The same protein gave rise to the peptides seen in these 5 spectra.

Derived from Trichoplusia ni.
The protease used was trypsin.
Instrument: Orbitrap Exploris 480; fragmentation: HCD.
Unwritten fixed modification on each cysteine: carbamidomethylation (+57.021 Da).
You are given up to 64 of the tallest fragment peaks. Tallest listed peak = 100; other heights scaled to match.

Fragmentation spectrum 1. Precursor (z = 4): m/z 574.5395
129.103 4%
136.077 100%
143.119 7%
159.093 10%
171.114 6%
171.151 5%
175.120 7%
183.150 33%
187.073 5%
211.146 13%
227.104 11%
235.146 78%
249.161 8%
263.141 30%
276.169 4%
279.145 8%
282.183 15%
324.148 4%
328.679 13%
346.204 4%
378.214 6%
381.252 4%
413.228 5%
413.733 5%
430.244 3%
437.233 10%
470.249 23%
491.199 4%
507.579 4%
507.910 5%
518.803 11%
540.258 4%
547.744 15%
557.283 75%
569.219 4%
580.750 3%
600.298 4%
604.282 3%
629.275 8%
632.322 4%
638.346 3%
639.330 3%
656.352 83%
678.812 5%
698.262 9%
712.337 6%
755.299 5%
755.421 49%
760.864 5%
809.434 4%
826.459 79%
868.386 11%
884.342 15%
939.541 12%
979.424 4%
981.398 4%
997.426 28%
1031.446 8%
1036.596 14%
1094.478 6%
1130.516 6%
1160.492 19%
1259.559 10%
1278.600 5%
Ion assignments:
136.077,imm Y
656.352,y6
826.459,y8
235.146,a2
557.283,y5
755.421,y7
183.150,PI-CO internal
263.141,b2
470.249,y4
282.183,PIA internal
1036.596,y10
211.146,PI internal
328.679,y6(2+)
939.541,y9
227.104,EP internal
518.803,y10(2+)
437.233,IWH internal
159.093,imm W
1259.559,b10
279.145,y5(2+)
175.120,y1
143.119,AV-CO internal
171.114,AV internal
1130.516,b9
378.214,y7(2+)
413.733,y8(2+)
678.812,b11(2+)
413.228,y3
187.073,GE internal
381.252,PIAV internal
276.169,y2
346.204,y10(3+)
324.148,WH internal
540.258,y5-NH3
809.434,y8-NH3
600.298,YIWH internal
639.330,y6-NH3
638.346,y6-H2O
Top candidate: VYIWHMNGEEPIAVVSGHTR
How sure: 99%

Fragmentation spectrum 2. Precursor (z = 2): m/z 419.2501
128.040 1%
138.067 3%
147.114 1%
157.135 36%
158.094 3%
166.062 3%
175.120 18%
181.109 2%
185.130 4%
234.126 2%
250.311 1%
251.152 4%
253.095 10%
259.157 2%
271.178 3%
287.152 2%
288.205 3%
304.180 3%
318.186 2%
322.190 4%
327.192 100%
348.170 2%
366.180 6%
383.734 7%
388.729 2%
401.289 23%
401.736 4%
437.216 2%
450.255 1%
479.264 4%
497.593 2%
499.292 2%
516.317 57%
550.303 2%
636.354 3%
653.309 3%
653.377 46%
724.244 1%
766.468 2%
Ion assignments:
327.192,y5(2+)
516.317,y4
653.377,y5
157.135,a2
401.289,y3
175.120,y1
253.095,HD internal
383.734,y6(2+)
366.180,LHD internal
185.130,b2
251.152,LH internal
322.190,b3
479.264,LHDL internal
288.205,y2
158.094,y1-NH3
271.178,y2-NH3
304.180,b3-H2O
636.354,y5-NH3
318.186,y5-H2O(2+)
499.292,y4-NH3
550.303,b5
437.216,b4
766.468,y6
Top candidate: ALHDLLR
How sure: 99%

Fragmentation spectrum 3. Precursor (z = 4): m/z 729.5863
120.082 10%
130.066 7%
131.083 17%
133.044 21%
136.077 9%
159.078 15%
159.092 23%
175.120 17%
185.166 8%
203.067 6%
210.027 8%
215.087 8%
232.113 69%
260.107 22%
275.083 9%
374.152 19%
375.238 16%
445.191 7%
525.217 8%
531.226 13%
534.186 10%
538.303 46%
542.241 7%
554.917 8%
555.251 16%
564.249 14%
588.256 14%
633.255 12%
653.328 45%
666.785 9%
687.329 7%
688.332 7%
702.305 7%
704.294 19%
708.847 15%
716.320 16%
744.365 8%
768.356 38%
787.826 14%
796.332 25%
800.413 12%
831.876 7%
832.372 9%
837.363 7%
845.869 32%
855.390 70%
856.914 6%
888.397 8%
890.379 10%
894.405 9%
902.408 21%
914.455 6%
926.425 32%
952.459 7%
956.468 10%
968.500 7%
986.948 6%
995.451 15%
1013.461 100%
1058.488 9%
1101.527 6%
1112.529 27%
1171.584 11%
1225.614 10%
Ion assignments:
1013.461,y9
855.390,y7
232.113,a2
538.303,y4
653.328,y5
768.356,y6
926.425,y8
845.869,b14(2+)
1112.529,y10
796.332,b13(2+)
159.092,imm W
260.107,b2
902.408,b15(2+)
133.044,a1
704.294,b6
374.152,b3
131.083,SA-CO internal
175.120,y1
375.238,y3
159.078,SA internal
995.451,b17(2+)
564.249,b14(3+)
588.256,PTHHD internal
787.826,b13-NH3(2+)
531.226,b13(3+)
633.255,b5
890.379,b7
956.468,y17(2+)
534.186,b4
1225.614,y11
275.083,NC internal
136.077,imm Y
445.191,NCVA internal
687.329,PTHHDV internal
203.067,SD internal
986.948,b17-NH3(2+)
Top candidate: CVNCVAWNPTHHDVLVSASDDYSLR
How sure: 99%

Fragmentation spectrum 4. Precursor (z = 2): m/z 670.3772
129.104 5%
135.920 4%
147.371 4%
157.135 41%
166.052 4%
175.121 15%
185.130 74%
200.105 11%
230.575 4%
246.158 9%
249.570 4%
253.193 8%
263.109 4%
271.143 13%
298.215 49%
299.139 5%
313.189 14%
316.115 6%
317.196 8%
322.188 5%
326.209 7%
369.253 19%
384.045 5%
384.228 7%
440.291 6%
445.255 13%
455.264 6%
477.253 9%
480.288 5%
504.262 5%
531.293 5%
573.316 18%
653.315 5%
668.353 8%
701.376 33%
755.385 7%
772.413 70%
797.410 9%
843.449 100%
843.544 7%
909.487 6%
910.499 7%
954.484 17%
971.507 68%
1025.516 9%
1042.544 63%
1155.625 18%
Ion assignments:
843.449,y8
185.130,b2
772.413,y7
971.507,y9
1042.544,y10
298.215,b3
157.135,a2
701.376,y6
369.253,b4
1155.625,y11
573.316,y5
954.484,y9-NH3
175.121,y1
313.189,LAQ internal
271.143,AQA internal
445.255,y4
200.105,AQ internal
1025.516,y10-NH3
246.158,y2
317.196,y3
384.228,LAQA internal
755.385,y7-NH3
480.288,b5-NH3
Top candidate: ALLAQAAQQQAAR
How sure: 99%

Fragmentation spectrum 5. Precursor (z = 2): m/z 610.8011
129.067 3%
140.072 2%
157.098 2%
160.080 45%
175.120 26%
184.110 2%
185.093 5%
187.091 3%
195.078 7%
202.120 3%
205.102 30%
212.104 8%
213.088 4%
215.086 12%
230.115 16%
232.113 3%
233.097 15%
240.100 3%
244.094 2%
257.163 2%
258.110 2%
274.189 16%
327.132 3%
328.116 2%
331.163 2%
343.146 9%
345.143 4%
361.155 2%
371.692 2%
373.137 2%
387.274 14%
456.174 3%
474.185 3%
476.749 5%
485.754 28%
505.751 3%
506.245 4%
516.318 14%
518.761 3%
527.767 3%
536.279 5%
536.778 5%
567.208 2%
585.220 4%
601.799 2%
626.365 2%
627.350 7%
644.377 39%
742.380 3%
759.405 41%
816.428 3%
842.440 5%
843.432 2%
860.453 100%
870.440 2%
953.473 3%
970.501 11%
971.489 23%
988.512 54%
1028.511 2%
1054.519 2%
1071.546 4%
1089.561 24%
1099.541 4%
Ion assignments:
860.453,y7
988.512,y8
759.405,y6
644.377,y5
205.102,a2
485.754,y8-H2O(2+)
175.120,y1
1089.561,y9
971.489,y8-NH3
274.189,y2
230.115,TQ internal
233.097,b2
387.274,y3
516.318,y4
215.086,b2-H2O
970.501,y8-H2O
343.146,b3-H2O
212.104,TQ-H2O internal
627.350,y5-NH3
536.778,y9-H2O(2+)+i
536.279,y9-H2O(2+)
842.440,y7-H2O
1071.546,y9-H2O
345.143,QTD internal
202.120,TQ-CO internal
742.380,y6-NH3
327.132,QTD-H2O internal
240.100,QE-H2O internal
474.185,TDQE internal
331.163,TQT internal
361.155,b3
257.163,y2-NH3
373.137,DQE internal
244.094,DQ internal
843.432,y7-NH3
626.365,y5-H2O
601.799,precursor-H2O(2+)
371.692,y6-NH3(2+)
258.110,QE internal
Top candidate: MTQTDQEIVR
How sure: 99%

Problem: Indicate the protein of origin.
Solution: WD repeat-containing protein 26 (LOC113497806, A0A7E5VZ16).

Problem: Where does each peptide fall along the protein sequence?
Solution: MTQTDQEIVR (33-42), ALHDLLR (94-100), ALLAQAAQQQAAR (205-217), VYIWHMNGEEPIAVVSGHTR (500-519), CVNCVAWNPTHHDVLVSASDDYSLR (520-544).

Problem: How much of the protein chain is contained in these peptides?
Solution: They account for 75 of the protein's 553 residues (14%).